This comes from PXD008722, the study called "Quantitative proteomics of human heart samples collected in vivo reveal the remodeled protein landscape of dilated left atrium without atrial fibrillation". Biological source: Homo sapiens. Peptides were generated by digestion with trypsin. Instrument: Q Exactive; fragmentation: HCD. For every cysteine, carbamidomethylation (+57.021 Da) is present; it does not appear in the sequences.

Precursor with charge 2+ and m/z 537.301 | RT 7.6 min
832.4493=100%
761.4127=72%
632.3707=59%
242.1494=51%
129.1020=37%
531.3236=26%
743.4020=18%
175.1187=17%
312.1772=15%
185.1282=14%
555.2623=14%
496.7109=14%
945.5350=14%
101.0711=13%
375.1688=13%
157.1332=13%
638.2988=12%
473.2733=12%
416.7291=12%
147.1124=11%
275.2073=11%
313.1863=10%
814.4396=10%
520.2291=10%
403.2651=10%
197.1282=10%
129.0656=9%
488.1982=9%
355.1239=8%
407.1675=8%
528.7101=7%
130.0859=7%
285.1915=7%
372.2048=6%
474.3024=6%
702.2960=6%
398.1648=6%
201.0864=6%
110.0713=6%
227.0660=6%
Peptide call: GALAETGAGAKK, 0.99
Modifications: none | Calculated monoisotopic mass: 1072.5877 Da | Backbone bonds with an ion: 9 of 11 | Precursor neutral mass: 1072.587 Da
Matched peaks:
- 101.0711: a2
- 129.0656: b2
- 129.1020: y1-H2O
- 130.0859: y1-NH3
- 147.1124: y1
- 157.1332: internal AL-CO
- 185.1282: internal AL
- 201.0864: internal AE
- 242.1494: b3
- 275.2073: y2
- 285.1915: a4
- 313.1863: b4
- 372.2048: y8-H2O++
- 403.2651: y4
- 416.7291: y9++
- 473.2733: y10++
- 474.3024: y5
- 531.3236: y6
- 632.3707: y7
- 743.4020: y8-H2O
- 761.4127: y8
- 814.4396: y9-H2O
- 832.4493: y9
- 945.5350: y10